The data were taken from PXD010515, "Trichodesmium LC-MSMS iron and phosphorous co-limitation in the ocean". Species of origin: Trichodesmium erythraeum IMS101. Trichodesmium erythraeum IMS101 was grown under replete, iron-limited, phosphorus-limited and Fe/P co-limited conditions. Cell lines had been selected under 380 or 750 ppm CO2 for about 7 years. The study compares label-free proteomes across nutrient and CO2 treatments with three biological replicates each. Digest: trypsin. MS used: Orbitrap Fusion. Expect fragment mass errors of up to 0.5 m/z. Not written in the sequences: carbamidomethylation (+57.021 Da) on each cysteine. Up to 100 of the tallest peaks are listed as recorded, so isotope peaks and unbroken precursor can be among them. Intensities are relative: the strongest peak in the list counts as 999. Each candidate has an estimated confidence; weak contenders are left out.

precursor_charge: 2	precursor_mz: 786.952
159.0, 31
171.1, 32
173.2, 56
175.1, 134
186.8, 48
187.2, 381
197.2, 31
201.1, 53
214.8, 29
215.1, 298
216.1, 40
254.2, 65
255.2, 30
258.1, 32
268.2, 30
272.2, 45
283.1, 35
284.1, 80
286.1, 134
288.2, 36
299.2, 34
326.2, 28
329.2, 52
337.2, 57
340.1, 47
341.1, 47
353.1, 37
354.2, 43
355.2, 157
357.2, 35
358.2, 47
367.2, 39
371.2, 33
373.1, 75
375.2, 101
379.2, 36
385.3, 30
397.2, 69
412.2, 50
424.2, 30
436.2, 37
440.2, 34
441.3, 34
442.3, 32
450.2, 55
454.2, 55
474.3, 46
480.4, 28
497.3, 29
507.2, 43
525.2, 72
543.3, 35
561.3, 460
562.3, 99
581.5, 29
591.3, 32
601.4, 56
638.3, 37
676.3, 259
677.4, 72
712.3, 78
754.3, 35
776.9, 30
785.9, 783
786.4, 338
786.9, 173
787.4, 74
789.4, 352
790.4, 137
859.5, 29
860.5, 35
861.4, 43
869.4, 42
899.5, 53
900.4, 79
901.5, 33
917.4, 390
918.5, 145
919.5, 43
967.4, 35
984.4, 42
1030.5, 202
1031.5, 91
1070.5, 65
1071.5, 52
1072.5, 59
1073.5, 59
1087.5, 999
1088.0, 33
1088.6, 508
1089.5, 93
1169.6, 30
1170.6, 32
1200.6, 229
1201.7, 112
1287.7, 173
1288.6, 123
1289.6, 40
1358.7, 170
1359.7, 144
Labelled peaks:
175.1: y1+ +R
288.2: y2+ +L
375.2: y3+ +S
474.3: y4+ +V
561.3: y5+ +S
676.3: y6+ +D
789.4: y7+ +I
917.4: y8+ +Q
1030.5: y9+ +L
1087.5: y10+ +G
1200.6: y11+ +L
1287.7: y12+ +S
1358.7: y13+ +A
215.1: b2+ +TL
286.1: b3+ +A
373.1: b4+ +S
357.2: y3-H2O+
358.2: y3-NH3+
899.5: y8-H2O+
900.4: y8-NH3+
1070.5: y10-NH3+
197.2: b2-H2O+
268.2: b3-H2O+
355.2: b4-H2O+
525.2: b6-H2O+
638.3: b7-H2O+
187.2: a2+
258.1: a3+
562.3: y5+ iso1
677.4: y6+ iso1
790.4: y7+ iso1
901.5: y8-NH3+ iso1
918.5: y8+ iso1
1031.5: y9+ iso1
1201.7: y11+ iso1
1288.6: y12+ iso1
1359.7: y13+ iso1
Candidates, best first:
* TLASLGLQIDSVSLR (0.99)
Modified residues: none
Molecular formula: C68H121N19O23
Calculated monoisotopic mass: 1571.8883 Da
Matched intensity: 58%
Bond coverage: 13 of 14
From protein: Protein tyrosine phosphatase (Tery_3848, Q10XY4)
Position in protein: 59-73
Measured neutral mass: 1571.889 Da